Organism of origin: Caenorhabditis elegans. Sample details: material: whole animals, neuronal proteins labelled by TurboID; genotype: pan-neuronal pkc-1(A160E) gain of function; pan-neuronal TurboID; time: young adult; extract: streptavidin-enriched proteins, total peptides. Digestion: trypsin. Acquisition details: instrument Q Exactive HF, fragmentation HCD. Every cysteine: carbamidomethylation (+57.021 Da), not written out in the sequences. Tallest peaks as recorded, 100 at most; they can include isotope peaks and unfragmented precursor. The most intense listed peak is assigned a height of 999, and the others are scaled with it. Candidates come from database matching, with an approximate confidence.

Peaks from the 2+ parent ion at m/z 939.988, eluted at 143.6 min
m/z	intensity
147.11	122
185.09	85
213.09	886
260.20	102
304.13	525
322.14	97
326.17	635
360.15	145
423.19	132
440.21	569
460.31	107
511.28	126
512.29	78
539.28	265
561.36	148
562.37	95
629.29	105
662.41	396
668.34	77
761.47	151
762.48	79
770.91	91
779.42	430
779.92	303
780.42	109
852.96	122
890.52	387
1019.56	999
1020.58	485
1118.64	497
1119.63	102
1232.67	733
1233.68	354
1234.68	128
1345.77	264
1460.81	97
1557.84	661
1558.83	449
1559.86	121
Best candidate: SSFPDLNVEEVTTSLLK (99%)
Modifications: none; Matched intensity: 84%; Backbone bonds with an ion: 13 of 16; Species: Caenorhabditis elegans; Observed mass: 1877.961 Da
Peak identities: y1 +K 147.11 | y2 +L 260.20 | y4 +SL 460.31 | y5 +T 561.36 | y6 +T 662.41 | y7 +V 761.47 | y8 +E 890.52 | y9 +E 1019.56 | y10 +V 1118.64 | y11 +N 1232.67 | y12 +L 1345.77 | y14 +PD 1557.84 | y14^2+ 779.42 | y15^2+ +F 852.96 | b3 +SSF 322.14 | y14-NH3^2+ 770.91 | b3-H2O 304.13 | b6-H2O 629.29 | internal PD-CO 185.09 | internal PD 213.09 | internal PDL 326.17 | internal FPD 360.15 | internal PDLN 440.21 | internal PDLNV 539.28 | y5 isotope 562.37 | y7 isotope 762.48 | y14^2+ isotope 779.92 | y11 isotope 1233.68 | y11 2nd isotope 1234.68